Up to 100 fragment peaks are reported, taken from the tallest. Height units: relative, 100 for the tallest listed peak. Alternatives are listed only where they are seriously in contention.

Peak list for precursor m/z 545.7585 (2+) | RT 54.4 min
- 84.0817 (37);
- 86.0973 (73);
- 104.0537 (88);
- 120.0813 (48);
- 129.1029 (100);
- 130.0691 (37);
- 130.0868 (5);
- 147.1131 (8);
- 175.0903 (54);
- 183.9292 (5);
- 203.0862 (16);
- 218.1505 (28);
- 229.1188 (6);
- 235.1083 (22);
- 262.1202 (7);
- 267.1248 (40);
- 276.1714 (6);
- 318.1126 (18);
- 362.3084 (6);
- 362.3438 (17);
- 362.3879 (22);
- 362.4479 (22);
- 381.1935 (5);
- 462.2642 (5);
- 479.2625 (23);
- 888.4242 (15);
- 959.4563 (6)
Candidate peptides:
  MADFFGGFKA - 0.99
Elemental formula: C52H71N11O13S
Error: +6.5 ppm
Bonds covered: 5 of 9
Source protein: Myosin-2 heavy chain (mhcA, P08799)
Residues the ladder does not order: G6-F8, K9-A10
Assignments: [(218.15, "y2 +KA"), (479.26, "y5 +GGF"), (888.42, "y8 +DFF"), (959.46, "y9 +A"), (203.09, "b2 +MA"), (318.11, "b3 +D"), (175.09, "a2"), (262.12, "int. FGG"), (276.17, "int. FK"), (84.08, "immonium K-NH3"), (104.05, "immonium M"), (120.08, "immonium F")]

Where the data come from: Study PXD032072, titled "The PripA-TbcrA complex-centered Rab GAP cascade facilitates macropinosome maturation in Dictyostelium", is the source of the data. Sample origin: Dictyostelium discoideum. Protease used: trypsin. How were the spectra acquired? On Q Exactive, using HCD.